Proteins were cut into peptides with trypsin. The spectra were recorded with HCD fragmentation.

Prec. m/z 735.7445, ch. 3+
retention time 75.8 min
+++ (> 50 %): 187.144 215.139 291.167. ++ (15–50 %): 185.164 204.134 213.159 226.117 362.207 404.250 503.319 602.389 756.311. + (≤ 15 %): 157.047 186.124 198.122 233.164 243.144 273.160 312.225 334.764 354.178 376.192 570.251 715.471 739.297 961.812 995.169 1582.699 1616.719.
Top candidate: TIFLPQQTDADFILVVLSGK
Match confidence: fairly confident, 90%
Other possibilities: none in contention
Chemical formula: C103H165N23O30
Calculated mass: 2204.2093 Da
Error: +1.1 ppm
Intensity explained: 77%
Peptide ends: one end was not made by the enzyme
Stretches of unproven order: T1-I2, L4-I13, G19-K20
What each peak is: 185.164 -> LV-CO internal; 186.124 -> y(2)-H2O; 187.144 -> a(2); 198.122 -> PQ-CO internal; 204.134 -> y(2); 213.159 -> LV internal; 215.139 -> b(2); 226.117 -> PQ internal; 291.167 -> y(3); 354.178 -> PQQ internal; 362.207 -> b(3); 404.250 -> y(4); 503.319 -> y(5); 570.251 -> PQQTD internal; 602.389 -> y(6); 715.471 -> y(7)